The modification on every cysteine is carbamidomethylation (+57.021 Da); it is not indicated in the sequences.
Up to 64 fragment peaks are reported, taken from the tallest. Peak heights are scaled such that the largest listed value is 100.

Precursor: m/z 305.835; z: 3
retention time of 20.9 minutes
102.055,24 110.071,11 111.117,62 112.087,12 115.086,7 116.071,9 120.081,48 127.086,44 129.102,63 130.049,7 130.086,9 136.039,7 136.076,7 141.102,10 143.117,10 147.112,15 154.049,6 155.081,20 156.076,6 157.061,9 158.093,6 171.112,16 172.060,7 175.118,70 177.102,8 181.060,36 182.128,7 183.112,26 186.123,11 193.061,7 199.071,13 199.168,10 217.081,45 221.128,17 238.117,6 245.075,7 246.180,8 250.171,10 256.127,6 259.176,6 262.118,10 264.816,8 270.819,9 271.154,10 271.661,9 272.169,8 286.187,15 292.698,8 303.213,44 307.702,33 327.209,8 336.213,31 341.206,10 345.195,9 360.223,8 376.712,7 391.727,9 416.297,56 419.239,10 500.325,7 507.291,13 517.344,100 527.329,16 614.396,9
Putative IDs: {"DEGPTLKR": "99%"}
Elemental formula: C38H66N12O14
Theoretical neutral mass: 914.4821 Da
Share of listed intensity explained: 43%
Bonds covered: 6 of 7
Taxon: Bacillus subtilis
Measured neutral mass: 914.483 Da
Peak assignments:
102.055,24(imm E) 110.071,11(?) 111.117,62(?) 112.087,12(imm R-17) 115.086,7(?) 116.071,9(?) 120.081,48(?) 127.086,44(?) 129.102,63(?) 130.049,7(?) 130.086,9(?) 136.039,7(?) 136.076,7(?) 141.102,10(?) 143.117,10(?) 147.112,15(?) 154.049,6(?) 155.081,20(?) 156.076,6(?) 157.061,9(?) 158.093,6(y1-17) 171.112,16(?) 172.060,7(?) 175.118,70(y1) 177.102,8(?) 181.060,36(?) 182.128,7(?) 183.112,26(?) 186.123,11(?) 193.061,7(?) 199.071,13(?) 199.168,10(?) 217.081,45(a2) 221.128,17(?) 238.117,6(internal GPT-18) 245.075,7(b2) 246.180,8(?) 250.171,10(y4-18^2+) 256.127,6(internal GPT) 259.176,6(y4^2+) 262.118,10(?) 264.816,8(?) 270.819,9(?) 271.154,10(?) 271.661,9(?) 272.169,8(?) 286.187,15(y2-17) 292.698,8(?) 303.213,44(y2) 307.702,33(y5^2+) 327.209,8(y6-18^2+) 336.213,31(y6^2+) 341.206,10(?) 345.195,9(?) 360.223,8(?) 376.712,7(?) 391.727,9(y7-18^2+) 416.297,56(y3) 419.239,10(?) 500.325,7(?) 507.291,13(?) 517.344,100(y4) 527.329,16(?) 614.396,9(y5)

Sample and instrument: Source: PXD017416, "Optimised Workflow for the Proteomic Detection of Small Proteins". The sample derives from Bacillus subtilis subsp. subtilis str. 168. The sample: strain: 168 trp+; material: cells (intracellular proteins); extract: Lys-C digest; method: Q Exactive, HCD. Precursors were fragmented using HCD.